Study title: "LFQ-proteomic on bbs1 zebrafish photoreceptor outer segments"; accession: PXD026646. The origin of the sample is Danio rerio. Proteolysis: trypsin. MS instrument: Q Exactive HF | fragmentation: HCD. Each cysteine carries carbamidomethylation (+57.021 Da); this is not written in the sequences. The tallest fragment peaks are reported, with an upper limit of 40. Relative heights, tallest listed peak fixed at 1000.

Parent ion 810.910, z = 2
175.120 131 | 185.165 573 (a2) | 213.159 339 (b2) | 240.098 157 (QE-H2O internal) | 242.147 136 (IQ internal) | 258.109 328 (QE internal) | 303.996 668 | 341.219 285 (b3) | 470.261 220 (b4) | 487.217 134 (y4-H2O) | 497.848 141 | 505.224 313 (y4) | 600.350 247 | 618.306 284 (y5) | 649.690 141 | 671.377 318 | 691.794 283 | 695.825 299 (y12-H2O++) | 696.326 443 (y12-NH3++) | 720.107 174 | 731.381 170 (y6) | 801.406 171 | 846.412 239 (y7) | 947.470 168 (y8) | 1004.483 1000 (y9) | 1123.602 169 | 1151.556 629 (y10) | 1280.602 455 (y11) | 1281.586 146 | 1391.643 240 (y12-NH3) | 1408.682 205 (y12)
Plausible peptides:
- VIQEFGTDILNEDK: firm, 99%
PTMs: none | Formula: C71H113N17O26 | Theoretical neutral mass: 1619.8043 Da | Backbone bonds with an ion: 9 of 13 | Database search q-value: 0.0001 | Protein: Bifunctional coenzyme A synthase (coasy, Q66HW0) | Residues: 394-407 | Residues the ladder does not order: V1-I2, N11-K14